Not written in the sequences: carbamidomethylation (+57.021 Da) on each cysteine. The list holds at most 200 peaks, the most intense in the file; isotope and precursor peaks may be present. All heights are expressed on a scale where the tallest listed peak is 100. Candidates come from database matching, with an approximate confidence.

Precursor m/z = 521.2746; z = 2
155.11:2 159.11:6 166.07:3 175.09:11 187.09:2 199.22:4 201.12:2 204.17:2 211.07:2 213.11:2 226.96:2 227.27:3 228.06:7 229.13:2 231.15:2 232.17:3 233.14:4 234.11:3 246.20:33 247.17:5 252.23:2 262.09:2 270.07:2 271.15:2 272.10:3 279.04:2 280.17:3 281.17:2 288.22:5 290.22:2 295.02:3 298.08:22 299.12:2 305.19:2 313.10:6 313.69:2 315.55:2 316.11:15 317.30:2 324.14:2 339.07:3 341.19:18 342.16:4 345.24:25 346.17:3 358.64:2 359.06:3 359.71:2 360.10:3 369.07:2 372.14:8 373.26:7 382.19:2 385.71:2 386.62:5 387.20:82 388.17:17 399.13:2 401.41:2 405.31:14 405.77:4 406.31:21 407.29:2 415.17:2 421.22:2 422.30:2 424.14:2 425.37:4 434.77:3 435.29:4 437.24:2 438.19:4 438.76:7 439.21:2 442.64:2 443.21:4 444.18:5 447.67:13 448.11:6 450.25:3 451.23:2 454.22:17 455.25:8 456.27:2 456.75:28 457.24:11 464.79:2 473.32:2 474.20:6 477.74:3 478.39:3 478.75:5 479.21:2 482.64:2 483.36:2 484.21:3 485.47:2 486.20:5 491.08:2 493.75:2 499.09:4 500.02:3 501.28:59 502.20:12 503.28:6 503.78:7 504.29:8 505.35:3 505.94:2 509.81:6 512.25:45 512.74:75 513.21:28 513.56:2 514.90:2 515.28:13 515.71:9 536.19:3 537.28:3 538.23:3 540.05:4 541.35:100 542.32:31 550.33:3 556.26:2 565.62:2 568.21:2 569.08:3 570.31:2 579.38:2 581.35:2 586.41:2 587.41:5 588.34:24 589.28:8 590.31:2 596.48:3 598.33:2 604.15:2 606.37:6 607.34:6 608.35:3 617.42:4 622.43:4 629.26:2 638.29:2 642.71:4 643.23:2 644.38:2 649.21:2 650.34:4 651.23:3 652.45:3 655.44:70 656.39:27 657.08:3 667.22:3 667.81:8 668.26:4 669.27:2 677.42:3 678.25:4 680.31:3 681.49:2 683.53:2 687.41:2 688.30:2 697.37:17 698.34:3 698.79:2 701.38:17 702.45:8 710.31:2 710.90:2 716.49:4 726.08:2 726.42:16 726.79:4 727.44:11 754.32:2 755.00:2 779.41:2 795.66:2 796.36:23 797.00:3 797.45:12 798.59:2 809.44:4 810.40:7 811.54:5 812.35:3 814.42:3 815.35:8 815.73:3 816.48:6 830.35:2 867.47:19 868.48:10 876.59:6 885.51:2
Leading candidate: [+42.0106]-SWANPVVAR, confident
Mods: acetylation on the N-terminus; Elemental formula: C47H72N14O13; Error: -5.4 ppm; Matched intensity: 48%; Backbone bonds with an ion: 8 of 8; Protein match: Protein kinase A anchor protein nuclear localisation signal domain-containing protein (AB1Y20_009880, A0AB34K5N5); Residues: 2-10; Organism: Prymnesium parvum
Peak assignments:
Imm-W: 159.11
y1: 175.09
y2: 246.20
b2-H2O: 298.08
b2: 316.11
y3: 345.24
b3: 387.20
b3 iso1: 388.17
y8^2: 456.75
b4-NH3: 484.21
b4: 501.28
b4 iso1: 502.20
parent-H2O^2: 512.74
y5: 541.35
y5 iso1: 542.32
b5: 598.33
y6: 655.44
y6 iso1: 656.39
b6-NH3: 680.31
b6: 697.37
b6 iso1: 698.34
y7: 726.42
b7-NH3: 779.41
b7: 796.36
b8: 867.47
b8 iso1: 868.48

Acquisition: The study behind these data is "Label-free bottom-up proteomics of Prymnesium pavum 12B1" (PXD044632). Sample source (organism): Prymnesium parvum. Conditions of this sample: strain: 12B1; material: lyophilized cell pellet; extract: tryptic peptides (urea/SDS lysate). The digesting enzyme was trypsin. The measurements used Orbitrap Fusion as the mass spectrometer and CID for fragmentation. Fragment masses are of low resolution, good to about 0.5 m/z.